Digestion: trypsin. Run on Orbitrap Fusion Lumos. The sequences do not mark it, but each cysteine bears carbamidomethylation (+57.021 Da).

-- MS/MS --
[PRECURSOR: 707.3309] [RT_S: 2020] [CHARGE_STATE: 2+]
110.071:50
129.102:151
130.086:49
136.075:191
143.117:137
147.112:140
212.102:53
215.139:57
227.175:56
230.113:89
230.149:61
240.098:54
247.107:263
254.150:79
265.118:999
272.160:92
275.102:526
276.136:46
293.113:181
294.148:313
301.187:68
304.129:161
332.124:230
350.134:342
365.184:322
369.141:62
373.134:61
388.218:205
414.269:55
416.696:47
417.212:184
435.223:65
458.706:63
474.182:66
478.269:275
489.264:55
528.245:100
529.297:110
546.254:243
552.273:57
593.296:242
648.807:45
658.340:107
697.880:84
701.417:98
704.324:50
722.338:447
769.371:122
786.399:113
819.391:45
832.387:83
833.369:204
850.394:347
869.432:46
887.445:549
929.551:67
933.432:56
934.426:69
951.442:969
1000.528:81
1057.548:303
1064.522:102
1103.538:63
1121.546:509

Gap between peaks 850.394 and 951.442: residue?
The observed gap, 101.048, agrees with the residue mass of threonine (T), 101.048.

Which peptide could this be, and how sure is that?
EYGLTQEDLAM(ox)K
Est. probability: 99%

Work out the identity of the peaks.
y1-H2O 129.102 | y1-NH3 130.086 | Y immonium 136.075 | y1 147.112 | internal TQ-H2O 212.102 | internal LT 215.139 | internal TQ 230.113 | y2-CH4SO 230.149 | internal GLT-H2O 254.150 | a2 265.118 | internal GLT 272.160 | b2-H2O 275.102 | y2-H2O 276.136 | b2 293.113 | y2 294.148 | y3-CH4SO 301.187 | b3-H2O 332.124 | b3 350.134 | y3 365.184 | internal QED 373.134 | y4-CH4SO 414.269 | y7-H2O++ 416.696 | internal YGLT 435.223 | internal TQED 474.182 | y4 478.269 | y5-CH4SO 529.297 | b5-H2O 546.254 | y10-H2O++ 552.273 | y5 593.296 | y6-CH4SO 658.340 | y6-H2O 704.324 | y6 722.338 | y7-CH4SO 786.399 | y7-H2O 832.387 | y7-NH3 833.369 | y7 850.394 | y8-CH4SO 887.445 | y8-H2O 933.432 | y8 951.442 | y9-CH4SO 1000.528 | y10-CH4SO 1057.548 | y9 1064.522 | y10-H2O 1103.538 | y10 1121.546

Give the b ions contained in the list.
b2 and b3.

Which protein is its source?
Helix-turn-helix motif (CTI16_09435, A0A0H5B991), residues 16 to 27; number of other genes with the same peptide: 1.

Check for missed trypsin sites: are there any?
None.